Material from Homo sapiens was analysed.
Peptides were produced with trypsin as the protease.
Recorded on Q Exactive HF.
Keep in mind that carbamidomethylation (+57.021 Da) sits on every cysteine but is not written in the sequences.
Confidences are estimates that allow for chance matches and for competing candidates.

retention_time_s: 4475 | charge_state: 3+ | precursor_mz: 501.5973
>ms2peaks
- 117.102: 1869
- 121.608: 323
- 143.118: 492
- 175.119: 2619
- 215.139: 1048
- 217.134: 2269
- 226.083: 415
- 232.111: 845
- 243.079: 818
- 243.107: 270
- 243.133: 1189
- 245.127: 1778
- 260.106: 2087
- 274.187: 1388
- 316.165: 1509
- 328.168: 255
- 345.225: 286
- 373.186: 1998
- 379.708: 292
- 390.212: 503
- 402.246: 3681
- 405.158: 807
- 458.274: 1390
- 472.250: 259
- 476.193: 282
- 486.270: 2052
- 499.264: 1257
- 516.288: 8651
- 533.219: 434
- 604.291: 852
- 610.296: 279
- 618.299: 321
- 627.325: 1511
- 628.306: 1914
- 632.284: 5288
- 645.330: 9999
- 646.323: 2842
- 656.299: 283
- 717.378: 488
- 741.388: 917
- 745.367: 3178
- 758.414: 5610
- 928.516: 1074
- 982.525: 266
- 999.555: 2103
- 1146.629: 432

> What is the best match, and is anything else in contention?
VCPFAGILENGAVR
Estimated confidence: 99%

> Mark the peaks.
175.119 -> y1, 215.139 -> LE-CO internal, 217.134 -> PF-CO internal, 232.111 -> a2, 243.107 -> NGA internal, 243.133 -> LE internal, 245.127 -> PF internal, 260.106 -> b2, 274.187 -> y2, 316.165 -> PFA internal, 345.225 -> y3, 373.186 -> PFAG internal, 379.708 -> y7++, 402.246 -> y4, 405.158 -> CPF internal, 476.193 -> CPFA internal, 486.270 -> PFAGI internal, 499.264 -> y5-NH3, 516.288 -> y5, 604.291 -> a6, 627.325 -> y6-H2O, 628.306 -> y6-NH3, 632.284 -> b6, 645.330 -> y6, 717.378 -> a7, 741.388 -> y7-NH3, 745.367 -> b7, 758.414 -> y7, 928.516 -> y9, 982.525 -> y10-NH3, 999.555 -> y10, 1146.629 -> y11

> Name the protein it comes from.
Beta-2-glycoprotein 1 (APOH, P02749), residues 83 to 96.

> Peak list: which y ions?
y1, y2, y3, y4, y5, y6, y7, y9, y10 and y11.